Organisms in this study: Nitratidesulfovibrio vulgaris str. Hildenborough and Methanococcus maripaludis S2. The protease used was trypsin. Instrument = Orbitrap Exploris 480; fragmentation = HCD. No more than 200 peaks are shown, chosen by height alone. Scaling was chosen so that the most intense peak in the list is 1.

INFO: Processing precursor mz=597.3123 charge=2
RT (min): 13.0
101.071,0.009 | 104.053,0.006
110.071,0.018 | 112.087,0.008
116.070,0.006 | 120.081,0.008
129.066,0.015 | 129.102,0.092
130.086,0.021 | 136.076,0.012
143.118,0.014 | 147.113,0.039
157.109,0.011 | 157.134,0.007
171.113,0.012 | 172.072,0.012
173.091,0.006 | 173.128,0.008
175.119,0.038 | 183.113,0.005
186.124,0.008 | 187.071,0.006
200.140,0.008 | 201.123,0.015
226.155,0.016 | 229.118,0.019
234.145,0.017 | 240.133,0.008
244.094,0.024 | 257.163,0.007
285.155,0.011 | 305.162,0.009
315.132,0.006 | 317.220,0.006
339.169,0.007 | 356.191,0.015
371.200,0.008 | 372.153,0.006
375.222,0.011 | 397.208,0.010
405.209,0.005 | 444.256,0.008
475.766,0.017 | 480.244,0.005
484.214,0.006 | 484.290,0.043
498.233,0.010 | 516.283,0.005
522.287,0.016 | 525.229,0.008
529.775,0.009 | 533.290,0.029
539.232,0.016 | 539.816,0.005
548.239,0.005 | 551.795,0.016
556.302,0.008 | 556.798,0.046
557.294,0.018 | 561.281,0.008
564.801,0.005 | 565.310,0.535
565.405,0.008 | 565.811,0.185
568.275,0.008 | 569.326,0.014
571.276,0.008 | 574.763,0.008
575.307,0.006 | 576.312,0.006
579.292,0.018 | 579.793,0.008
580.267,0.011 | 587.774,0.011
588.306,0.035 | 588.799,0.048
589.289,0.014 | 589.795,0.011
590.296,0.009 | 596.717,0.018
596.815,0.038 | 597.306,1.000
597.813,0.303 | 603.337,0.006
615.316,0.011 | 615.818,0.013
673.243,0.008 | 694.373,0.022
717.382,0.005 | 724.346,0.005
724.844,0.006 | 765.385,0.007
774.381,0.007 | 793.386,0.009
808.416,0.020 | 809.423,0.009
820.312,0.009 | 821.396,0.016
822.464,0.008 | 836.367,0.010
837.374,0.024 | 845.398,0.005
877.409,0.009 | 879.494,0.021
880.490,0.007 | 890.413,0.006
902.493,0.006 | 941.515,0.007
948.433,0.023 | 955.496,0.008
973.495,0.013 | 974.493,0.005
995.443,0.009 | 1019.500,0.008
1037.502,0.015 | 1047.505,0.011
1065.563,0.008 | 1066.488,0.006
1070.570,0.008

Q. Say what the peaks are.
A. 147.11: y1 +K, 317.22: y3 +AV, 694.37: y6 +FTE, 822.46: y7 +K, 879.49: y8 +G, 475.77: y9^2 +A, 1065.56: y10 +D, 533.29: y10^2, 129.07: b2 +GA, 244.09: b3 +D, 315.13: b4 +A, 372.15: b5 +G, 877.41: b9, 948.43: b10 +A, 1047.51: b11 +V, 129.10: y1-H2O, 130.09: y1-NH3, 101.07: a2, 588.31: precursor-H2O^2, 588.80: precursor-NH3^2, 120.08: Imm-F, 880.49: y8 13C

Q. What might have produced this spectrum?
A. GADAGKFTEAVK (0.99)

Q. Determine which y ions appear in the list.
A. y1, y3, y6, y7, y8, y9 and y10.